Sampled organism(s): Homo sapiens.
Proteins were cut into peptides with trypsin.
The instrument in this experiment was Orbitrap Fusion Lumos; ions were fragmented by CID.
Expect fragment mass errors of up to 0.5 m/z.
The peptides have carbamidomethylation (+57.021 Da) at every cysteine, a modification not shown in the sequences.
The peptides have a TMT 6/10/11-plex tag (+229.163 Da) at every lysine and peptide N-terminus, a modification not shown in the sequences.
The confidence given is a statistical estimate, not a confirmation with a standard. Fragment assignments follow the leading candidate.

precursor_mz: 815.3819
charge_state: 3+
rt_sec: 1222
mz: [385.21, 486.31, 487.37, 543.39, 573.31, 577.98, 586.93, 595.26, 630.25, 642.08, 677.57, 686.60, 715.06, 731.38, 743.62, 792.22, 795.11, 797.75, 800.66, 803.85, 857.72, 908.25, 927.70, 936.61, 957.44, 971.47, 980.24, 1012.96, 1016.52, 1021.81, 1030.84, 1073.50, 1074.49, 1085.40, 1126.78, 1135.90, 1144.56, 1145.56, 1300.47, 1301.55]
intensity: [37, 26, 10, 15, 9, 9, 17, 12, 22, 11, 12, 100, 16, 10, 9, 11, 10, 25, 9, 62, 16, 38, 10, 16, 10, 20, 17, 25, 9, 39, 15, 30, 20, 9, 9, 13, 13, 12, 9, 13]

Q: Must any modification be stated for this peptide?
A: Modified: yes (oxidation on M6).

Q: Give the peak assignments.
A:
- y3 +PLR, 385.21
- y4 +T, 486.31
- y5 +S, 573.31
- y6 +G, 630.25
- y7 +T, 731.38
- y10 +GNN, 1016.52
- y11 +G, 1073.50
- y12 +A, 1144.56
- b3 +DSY, 595.26
- b6 +SQM(+15.99), 957.44
- b7 +Q, 1085.40
- b7²⁺, 543.39
- b9 +SQ, 1300.47
- b10²⁺ +A, 686.60
- b11²⁺ +G, 715.06
- b12²⁺ +G, 743.62
- b13²⁺ +N, 800.66
- b14²⁺ +N, 857.72
- b15²⁺ +T, 908.25
- b16²⁺ +G, 936.61
- b17²⁺ +S, 980.24
- b18²⁺ +T, 1030.84
- b20²⁺ +PL, 1135.90
- y4 13C, 487.37
- y11 13C, 1074.49

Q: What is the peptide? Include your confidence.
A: DSYSQM(+15.99)QSQAGGNNTGSTPLR
Conf.: 0.99